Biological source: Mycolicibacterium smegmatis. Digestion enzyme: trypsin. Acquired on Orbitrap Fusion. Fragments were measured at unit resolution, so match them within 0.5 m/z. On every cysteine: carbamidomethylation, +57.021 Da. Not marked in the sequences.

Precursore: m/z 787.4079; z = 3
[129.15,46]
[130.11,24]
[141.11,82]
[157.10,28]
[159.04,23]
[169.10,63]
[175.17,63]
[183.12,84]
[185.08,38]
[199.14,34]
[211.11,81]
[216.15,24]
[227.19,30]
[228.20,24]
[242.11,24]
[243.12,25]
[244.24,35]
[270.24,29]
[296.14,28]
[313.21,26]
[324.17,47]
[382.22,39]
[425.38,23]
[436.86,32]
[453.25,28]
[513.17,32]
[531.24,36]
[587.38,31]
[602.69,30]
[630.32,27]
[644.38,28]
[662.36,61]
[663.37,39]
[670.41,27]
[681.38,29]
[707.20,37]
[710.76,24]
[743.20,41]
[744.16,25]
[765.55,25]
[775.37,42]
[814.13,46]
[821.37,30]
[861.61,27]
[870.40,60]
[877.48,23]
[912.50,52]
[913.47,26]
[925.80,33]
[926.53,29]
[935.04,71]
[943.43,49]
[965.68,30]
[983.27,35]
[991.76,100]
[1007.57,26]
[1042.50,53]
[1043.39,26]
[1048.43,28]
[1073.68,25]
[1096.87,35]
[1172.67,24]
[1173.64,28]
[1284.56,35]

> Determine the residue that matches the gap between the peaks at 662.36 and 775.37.
Spacing 113.01 -> leucine or isoleucine (L/I), residue mass 113.08.

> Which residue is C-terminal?
Arginine, written R.

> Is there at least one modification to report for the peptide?
No, none to report.

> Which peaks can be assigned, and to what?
{"175.17": "y1", "662.36": "y6", "775.37": "y7", "912.50": "y8", "1284.56": "y11", "707.20": "y12^2", "814.13": "y14^2", "870.40": "y15^2", "935.04": "y16^2", "991.76": "y17^2", "1048.43": "y18^2", "1096.87": "y19^2", "169.10": "b2", "425.38": "b8^2", "157.10": "y1-H2O", "644.38": "y6-H2O", "861.61": "y15-H2O^2", "1172.67": "b11-H2O", "1173.64": "b11-NH3", "141.11": "a2", "913.47": "y8 iso1"}

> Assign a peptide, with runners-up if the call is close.
PAPLLELDVQNEEHLSTLADR
Match probability: 99%
Other contenders: -

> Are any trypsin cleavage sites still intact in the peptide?
It has none.

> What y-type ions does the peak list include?
y1, y6, y7, y8, y11, y12, y14, y15, y16, y17, y18 and y19.